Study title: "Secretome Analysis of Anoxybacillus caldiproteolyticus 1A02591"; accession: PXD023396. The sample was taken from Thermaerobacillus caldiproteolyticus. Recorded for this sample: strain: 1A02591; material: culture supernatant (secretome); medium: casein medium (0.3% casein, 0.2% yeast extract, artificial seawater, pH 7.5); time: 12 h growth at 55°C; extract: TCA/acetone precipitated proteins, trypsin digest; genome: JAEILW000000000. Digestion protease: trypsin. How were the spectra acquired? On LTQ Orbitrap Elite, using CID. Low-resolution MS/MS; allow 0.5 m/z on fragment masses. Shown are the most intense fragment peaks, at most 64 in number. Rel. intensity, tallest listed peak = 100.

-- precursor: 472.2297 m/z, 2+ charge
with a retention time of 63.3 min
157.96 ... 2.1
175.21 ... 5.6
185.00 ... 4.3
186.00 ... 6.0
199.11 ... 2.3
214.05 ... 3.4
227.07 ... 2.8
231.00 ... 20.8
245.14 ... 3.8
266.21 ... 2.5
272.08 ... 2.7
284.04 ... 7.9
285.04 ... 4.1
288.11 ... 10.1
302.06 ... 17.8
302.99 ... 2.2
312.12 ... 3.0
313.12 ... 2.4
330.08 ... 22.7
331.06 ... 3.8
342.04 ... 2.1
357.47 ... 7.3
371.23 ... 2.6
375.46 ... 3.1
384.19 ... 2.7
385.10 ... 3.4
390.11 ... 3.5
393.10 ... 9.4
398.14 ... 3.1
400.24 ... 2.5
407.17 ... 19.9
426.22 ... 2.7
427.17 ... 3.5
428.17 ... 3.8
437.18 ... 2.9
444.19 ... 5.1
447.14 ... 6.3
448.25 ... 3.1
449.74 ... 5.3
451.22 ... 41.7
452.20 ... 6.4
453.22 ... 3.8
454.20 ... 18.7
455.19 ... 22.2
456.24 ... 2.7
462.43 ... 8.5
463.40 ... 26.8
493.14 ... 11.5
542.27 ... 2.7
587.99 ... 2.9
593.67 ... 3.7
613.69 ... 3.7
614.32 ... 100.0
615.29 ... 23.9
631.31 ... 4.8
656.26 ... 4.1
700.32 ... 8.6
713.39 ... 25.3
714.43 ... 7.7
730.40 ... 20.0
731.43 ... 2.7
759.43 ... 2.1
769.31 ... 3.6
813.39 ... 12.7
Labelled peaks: 175.21 [y1], 288.11 [y2], 451.22 [y3], 614.32 [y4], 713.39 [y5], 231.00 [b2], 330.08 [b3], 493.14 [b4], 656.26 [b5], 769.31 [b6], 214.05 [b2-17], 312.12 [b3-18], 302.06 [a3], 463.40 [prec-18^2+], 452.20 [y3 13C], 615.29 [y4 13C], 714.43 [y5 13C]
Ranked matches: {"N(deam)DVYYLR": "fairly high"}
Modifications: deamidation on N1
Molecular formula: C43H62N10O14
Theoretical neutral mass: 942.4447 Da
Explained intensity: 56%
Cleavages seen: 5 of 6
Protein match: YugN-like family protein (HNR31_000886, A0A7W0BX24)
Protein positions: 48-54
Organism: Thermaerobacillus caldiproteolyticus